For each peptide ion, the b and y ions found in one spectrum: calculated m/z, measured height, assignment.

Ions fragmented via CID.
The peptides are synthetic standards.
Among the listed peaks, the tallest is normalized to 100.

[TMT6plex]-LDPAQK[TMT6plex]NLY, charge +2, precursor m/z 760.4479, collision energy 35
343.254:9 (b1)
458.281:86 (b2)
531.811:20 (y7^2)
555.334:1 (b3)
556.347:6 (b6^2)
613.369:23 (b7^2)
626.371:4 (b4)
669.911:35 (b8^2)
766.466:3 (y4)
894.525:4 (y5)
965.562:1 (y6)
1062.615:100 (y7)
1177.641:10 (y8)

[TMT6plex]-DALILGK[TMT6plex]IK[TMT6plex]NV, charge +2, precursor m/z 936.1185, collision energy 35
345.197:16 (b1)
416.234:17 (b2)
529.318:37 (b3)
530.368:8 (y5^2)
558.879:5 (y6^2)
585.387:4 (b7^2)
589.387:15 (y3)
615.421:11 (y7^2)
641.929:4 (b8^2)
642.402:39 (b4)
671.963:7 (y8^2)
702.471:13 (y4)
728.505:6 (y9^2)
755.486:29 (b5)
764.024:92 (y10^2)
812.508:9 (b6)
820.558:56 (b9^2)
877.579:100 (b10^2)
1059.729:9 (y5)
1116.750:52 (y6)
1169.766:16 (b7)
1229.835:43 (y7)
1282.850:14 (b8)
1342.919:18 (y8)
1456.003:5 (y9)
1527.040:11 (y10)

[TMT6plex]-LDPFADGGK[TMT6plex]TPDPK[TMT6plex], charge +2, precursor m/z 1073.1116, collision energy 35
343.254:2 (b1)
376.276:6 (y1)
458.281:31 (b2)
473.328:100 (y2)
629.382:9 (y8^2)
680.387:2 (b9^2)
685.408:5 (y4)
686.895:2 (y9^2)
702.402:2 (b4)
722.414:1 (y10^2)
730.911:6 (b10^2)
773.440:2 (b5)
786.456:7 (y5)
836.951:60 (b12^2)
844.475:44 (y12^2)
885.477:1 (b13^2)
888.466:41 (b6)
901.988:4 (y13^2)
945.488:1 (b7)
1002.509:2 (b8)
1257.757:32 (y8)
1359.767:5 (b9)
1372.784:2 (y9)
1443.821:3 (y10)
1460.815:4 (b10)
1672.895:82 (b12)
1687.942:20 (y12)
1802.969:1 (y13)

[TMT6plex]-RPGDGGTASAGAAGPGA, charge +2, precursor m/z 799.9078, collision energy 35
244.129:3 (y3)
301.151:6 (y4)
372.188:12 (y5)
386.271:11 (b1)
443.225:2 (y6)
471.254:3 (b8^2)
483.324:1 (b2)
500.246:8 (y7)
514.770:2 (b9^2)
540.346:2 (b3)
550.288:4 (b10^2)
571.283:4 (y8)
578.799:11 (b11^2)
614.318:29 (b12^2)
649.836:21 (b13^2)
655.372:79 (b4)
658.315:6 (y9)
678.347:26 (b14^2)
712.394:4 (b5)
726.873:100 (b15^2)
729.353:10 (y10)
755.384:72 (b16^2)
769.415:9 (b6)
870.463:2 (b7)
941.500:6 (b8)
944.443:24 (y13)
1028.532:3 (b9)
1099.569:14 (b10)
1156.591:7 (b11)
1213.544:14 (y16)
1227.628:23 (b12)
1298.665:10 (b13)
1355.687:10 (b14)

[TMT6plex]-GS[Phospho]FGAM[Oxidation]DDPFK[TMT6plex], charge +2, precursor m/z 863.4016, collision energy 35
287.192:1 (b1)
376.276:14 (y1)
454.190:3 (b2)
523.344:1 (y2)
601.258:2 (b3)
620.397:100 (y3)
658.280:3 (b4)
729.317:6 (b5)
735.424:26 (y4)
850.451:2 (y5)
876.352:2 (b6)
991.379:17 (b7)
997.486:2 (y6)
1068.523:2 (y7)
1106.406:46 (b8)
1125.545:3 (y8)
1272.613:5 (y9)
1350.527:3 (b10)

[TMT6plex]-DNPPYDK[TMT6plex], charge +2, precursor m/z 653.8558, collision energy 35
345.197:50 (b1)
376.276:100 (y1)
424.739:7 (y5^2)
459.240:73 (b2)
481.761:2 (y6^2)
491.303:8 (y2)
556.293:16 (b3)
751.419:30 (y4)
816.409:5 (b5)
848.472:92 (y5)
931.436:76 (b6)
962.514:36 (y6)

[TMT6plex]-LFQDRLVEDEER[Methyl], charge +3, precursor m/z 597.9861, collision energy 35
189.135:10 (y1)
318.177:11 (y2)
343.254:5 (b1)
395.682:7 (y6^2)
445.258:14 (b5^2)
447.220:23 (y3)
490.323:6 (b2)
501.800:4 (b6^2)
530.275:30 (y8^2)
551.335:5 (b7^2)
562.247:12 (y4)
587.789:2 (y9^2)
615.856:14 (b8^2)
618.381:6 (b3)
651.818:2 (y10^2)
673.369:100 (b9^2)
691.289:8 (y5)
725.352:10 (y11^2)
733.408:26 (b4)
737.891:41 (b10^2)
790.358:9 (y6)
802.412:64 (b11^2)
889.509:1 (b5)
903.442:8 (y7)
1449.697:1 (y11)

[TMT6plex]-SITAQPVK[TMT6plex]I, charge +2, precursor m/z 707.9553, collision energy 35
317.202:14 (b1)
430.286:16 (b2)
489.360:18 (y2)
493.316:2 (y7^2)
531.334:18 (b3)
549.858:1 (y8^2)
588.428:4 (y3)
602.371:23 (b4)
642.408:57 (b8^2)
685.481:100 (y4)
730.430:58 (b5)
813.540:11 (y5)
827.482:2 (b6)
884.577:18 (y6)
926.551:11 (b7)
985.624:30 (y7)
1098.708:8 (y8)

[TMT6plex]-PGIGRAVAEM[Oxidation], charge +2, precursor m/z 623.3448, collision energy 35
295.096:2 (y2)
346.673:1 (y6^2)
355.729:5 (b5^2)
366.133:3 (y3)
375.184:17 (y7^2)
384.244:8 (b2)
391.248:4 (b6^2)
431.726:2 (y8^2)
440.782:9 (b7^2)
460.237:1 (y9^2)
465.201:1 (y4)
476.301:11 (b8^2)
497.328:19 (b3)
536.238:2 (y5)
540.822:100 (b9^2)
554.350:3 (b4)
710.451:2 (b5)
749.361:8 (y7)
862.445:4 (y8)
880.557:4 (b7)
919.467:4 (y9)
951.594:4 (b8)
1080.636:5 (b9)